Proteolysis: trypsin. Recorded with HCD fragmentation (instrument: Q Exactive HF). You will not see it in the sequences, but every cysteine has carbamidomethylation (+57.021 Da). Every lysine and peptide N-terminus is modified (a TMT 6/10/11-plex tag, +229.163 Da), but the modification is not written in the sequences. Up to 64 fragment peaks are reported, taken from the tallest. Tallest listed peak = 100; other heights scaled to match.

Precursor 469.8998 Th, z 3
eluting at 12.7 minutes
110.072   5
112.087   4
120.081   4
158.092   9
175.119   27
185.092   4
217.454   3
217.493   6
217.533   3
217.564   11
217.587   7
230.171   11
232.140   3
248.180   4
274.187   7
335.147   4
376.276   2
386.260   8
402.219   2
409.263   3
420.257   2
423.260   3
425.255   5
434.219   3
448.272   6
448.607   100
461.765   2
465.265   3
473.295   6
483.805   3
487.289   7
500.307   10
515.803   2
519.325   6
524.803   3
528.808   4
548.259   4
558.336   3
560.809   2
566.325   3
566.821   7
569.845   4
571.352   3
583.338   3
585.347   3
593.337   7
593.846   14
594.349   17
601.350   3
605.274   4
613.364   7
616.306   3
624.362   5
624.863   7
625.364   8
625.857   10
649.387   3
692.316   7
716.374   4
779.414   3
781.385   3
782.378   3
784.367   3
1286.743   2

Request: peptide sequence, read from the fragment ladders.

For precursor m/z 469.8998 and charge 3+: neutral mass 1406.678 Da.

y series (read from the C-terminus; start 19.018, water plus a proton):
y1 175.119: +156.101 = R
y2 335.147: +160.028 = C(+57.02)
y3 434.219: +99.072 = V
y4 548.259: +114.040 = N
y5 605.274: +57.015 = G
y6 692.316: +87.042 = S
What remains between the final y ion and the whole peptide (MH+)? 715.37 = a gap that this step does not resolve

b series, N-terminal residue first, counted from a proton (1.007):
b 386.260: +385.253 = possibly R, or G + V, after taking off the terminal +229.16
b 500.307: +114.047 = N
b 601.350: +101.043 = T
b 716.374: +115.024 = D

So far the sequence reads <385.253>NTDSGNVCR, with masses in place of the unread parts.

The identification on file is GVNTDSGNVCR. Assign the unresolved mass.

385.253 Da is [+229.1629]-GV, whose residues add up to 385.253.
The peptide's calculated mass is 1406.678 Da.

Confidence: very high, 99%
Fragment annotation:
y1: 175.119
cleaved tag: 230.171
b3: 500.307
y1-NH3: 158.092
b2: 386.260
y6: 692.316
imm. R-NH3: 112.087
y2: 335.147
y4: 548.259
y5: 605.274
b5: 716.374
b4: 601.350
y3: 434.219
b4-H2O: 583.338